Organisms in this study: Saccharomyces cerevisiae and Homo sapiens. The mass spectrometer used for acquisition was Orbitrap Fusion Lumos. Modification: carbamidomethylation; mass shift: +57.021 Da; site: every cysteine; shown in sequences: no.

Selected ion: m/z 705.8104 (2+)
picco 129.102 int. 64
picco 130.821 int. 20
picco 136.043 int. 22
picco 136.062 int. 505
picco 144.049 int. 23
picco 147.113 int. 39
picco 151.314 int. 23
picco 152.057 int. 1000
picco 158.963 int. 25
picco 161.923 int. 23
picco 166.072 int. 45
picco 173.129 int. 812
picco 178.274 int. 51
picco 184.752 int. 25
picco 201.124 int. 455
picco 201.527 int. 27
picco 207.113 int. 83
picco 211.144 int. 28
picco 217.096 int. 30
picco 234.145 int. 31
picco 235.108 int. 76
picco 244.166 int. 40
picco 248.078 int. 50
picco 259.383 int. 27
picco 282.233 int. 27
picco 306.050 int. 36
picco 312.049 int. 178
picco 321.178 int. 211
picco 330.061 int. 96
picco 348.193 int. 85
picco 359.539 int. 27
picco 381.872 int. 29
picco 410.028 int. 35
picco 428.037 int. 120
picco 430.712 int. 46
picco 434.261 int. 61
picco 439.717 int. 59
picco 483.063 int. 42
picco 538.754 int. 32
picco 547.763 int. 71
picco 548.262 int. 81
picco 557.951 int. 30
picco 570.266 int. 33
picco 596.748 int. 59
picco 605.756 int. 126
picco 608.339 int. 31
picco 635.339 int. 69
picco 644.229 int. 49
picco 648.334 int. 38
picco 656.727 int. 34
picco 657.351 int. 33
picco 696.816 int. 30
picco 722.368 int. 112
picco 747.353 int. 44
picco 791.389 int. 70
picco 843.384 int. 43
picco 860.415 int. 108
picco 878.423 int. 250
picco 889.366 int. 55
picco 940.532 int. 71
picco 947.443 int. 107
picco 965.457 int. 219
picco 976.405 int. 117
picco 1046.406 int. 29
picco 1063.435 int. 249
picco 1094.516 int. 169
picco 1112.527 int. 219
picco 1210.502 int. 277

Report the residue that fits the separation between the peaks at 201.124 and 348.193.
Delta = 147.069; match: phenylalanine (F) (residue mass 147.068).

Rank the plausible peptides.
- TVFSSS[Phospho]SSNISSK [fairly high, 95%]

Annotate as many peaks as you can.
a2 173.129 | b2 201.124 | y11 1210.502 | y9-H3PO4 878.423 | y10 1063.435 | y10-H3PO4 965.457 | y11-H3PO4 1112.527 | y3 321.178 | y11 2+ 605.756 | y9 976.405 | y7 722.368 | b3 348.193 | internal FS-CO 207.113 | internal FS 235.108 | y8-H3PO4 791.389 | y6 635.339 | y1-H2O 129.102 | y4 434.261 | y9-H3PO4 2+ 439.717 | y11-H2O 2+ 596.748 | y8 889.366 | y1 147.113 | y2 234.145 | internal FS-H2O 217.096 | y10-NH3 1046.406

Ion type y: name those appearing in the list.
y1, y2, y3, y4, y6, y7, y8, y9, y10 and y11.

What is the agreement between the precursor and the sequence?
Expected m/z 705.8111; deviation -0.9 ppm.